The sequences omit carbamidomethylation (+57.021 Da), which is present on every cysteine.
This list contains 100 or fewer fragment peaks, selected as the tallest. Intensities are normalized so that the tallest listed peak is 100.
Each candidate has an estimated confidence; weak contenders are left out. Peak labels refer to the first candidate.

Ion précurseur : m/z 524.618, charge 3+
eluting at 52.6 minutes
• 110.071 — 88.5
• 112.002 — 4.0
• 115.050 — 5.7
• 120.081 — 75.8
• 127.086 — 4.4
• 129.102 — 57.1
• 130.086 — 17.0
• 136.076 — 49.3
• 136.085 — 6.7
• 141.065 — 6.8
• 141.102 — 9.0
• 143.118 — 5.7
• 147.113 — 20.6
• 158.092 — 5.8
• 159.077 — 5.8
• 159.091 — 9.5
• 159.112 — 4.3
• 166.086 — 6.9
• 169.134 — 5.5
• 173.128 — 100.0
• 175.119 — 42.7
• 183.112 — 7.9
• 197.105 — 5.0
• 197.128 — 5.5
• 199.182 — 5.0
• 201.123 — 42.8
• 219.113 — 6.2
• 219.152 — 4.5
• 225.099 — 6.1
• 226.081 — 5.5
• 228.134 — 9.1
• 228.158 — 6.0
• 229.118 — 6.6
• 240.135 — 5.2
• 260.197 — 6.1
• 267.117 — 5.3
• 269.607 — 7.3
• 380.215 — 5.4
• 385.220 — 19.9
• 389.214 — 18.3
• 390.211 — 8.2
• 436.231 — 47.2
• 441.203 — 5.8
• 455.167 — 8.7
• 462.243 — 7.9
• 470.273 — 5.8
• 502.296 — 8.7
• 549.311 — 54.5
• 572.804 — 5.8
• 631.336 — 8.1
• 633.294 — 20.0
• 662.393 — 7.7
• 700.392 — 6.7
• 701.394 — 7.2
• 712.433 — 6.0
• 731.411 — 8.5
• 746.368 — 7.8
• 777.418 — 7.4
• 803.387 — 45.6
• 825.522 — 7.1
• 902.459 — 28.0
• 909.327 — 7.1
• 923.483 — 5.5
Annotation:
175.119,y1
389.214,y3
502.296,y4
631.336,y5
746.368,y6
803.387,y7
902.459,y8
572.804,y9²⁺
201.123,b2
158.092,y1-NH3
183.112,b2-H2O
923.483,b8-H2O
173.128,a2
470.273,internal LNK(+114.04)
Suggested sequence: TVLNK(+114.04)VGDEIVDR
Certainty: near certain, 99%
Share of listed intensity explained: 32%
Bond coverage: 9 of 12
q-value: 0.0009
From protein: Phospholipase D2 (Pld2, P97813)
Protein positions: 652-664
Stretches of unproven order: T1-V2, L3-N4, V11-D12

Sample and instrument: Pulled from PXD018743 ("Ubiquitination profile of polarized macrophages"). Source organism: Mus musculus. Sample details: material: macrophages; treatment: lipopolysaccharide; extract: K-ε-GG ubiquitin remnant peptide enrichment. The sample was digested using trypsin. Acquisition: HCD on Q Exactive.